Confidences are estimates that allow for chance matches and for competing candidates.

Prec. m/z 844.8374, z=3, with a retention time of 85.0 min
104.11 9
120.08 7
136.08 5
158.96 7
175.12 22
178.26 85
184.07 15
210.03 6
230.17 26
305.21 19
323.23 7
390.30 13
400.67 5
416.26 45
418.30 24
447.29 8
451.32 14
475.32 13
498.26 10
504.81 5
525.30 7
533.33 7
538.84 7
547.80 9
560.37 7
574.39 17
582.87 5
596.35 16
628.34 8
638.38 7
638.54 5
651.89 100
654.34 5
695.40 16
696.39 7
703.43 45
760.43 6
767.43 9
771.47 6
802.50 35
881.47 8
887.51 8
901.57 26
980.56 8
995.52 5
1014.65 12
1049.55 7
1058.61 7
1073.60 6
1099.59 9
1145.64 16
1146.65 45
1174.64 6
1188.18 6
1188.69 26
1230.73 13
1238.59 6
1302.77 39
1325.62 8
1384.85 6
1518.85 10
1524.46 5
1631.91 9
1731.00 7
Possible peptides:
- (+304.21)-LGVQ(+0.98)VVITDPEK(+304.21)LDQIR, probability 0.99
Molecular formula: C101[13C]14H196N24[15N]4O34; Theoretical neutral mass: 2531.4820 Da; Mass error: +3.3 ppm; Explained intensity: 50%; Bonds covered: 11 of 16; From protein: T-complex protein 1 subunit alpha (Tcp1, P11983); Location: 248-264; Organism: Mus musculus; Order not shown by the fragments: T8-D9, P10-E11, K12-D14, Q15-I16
Explained peaks: 175.12 [y1], 305.21 [intact tag], 390.30 [a1], 416.26 [y3], 418.30 [b1], 475.32 [b2], 538.84 [y6(2+)], 574.39 [b3], 651.89 [y8(2+)], 703.43 [b4], 802.50 [b5], 887.51 [int(PEK(+304.21)LD)], 901.57 [b6], 1014.65 [b7], 1188.69 [y7-17], 1230.73 [b9], 1302.77 [y8], 1518.85 [y10], 1731.00 [y12]

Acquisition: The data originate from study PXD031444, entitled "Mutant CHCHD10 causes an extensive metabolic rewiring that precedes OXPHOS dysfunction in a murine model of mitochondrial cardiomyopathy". The sample analysed here came from Mus musculus. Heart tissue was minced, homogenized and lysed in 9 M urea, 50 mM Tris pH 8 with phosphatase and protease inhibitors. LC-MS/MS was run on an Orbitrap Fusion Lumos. The protease here was trypsin. Instrument used: Orbitrap Fusion Lumos. Fragmentation used: HCD.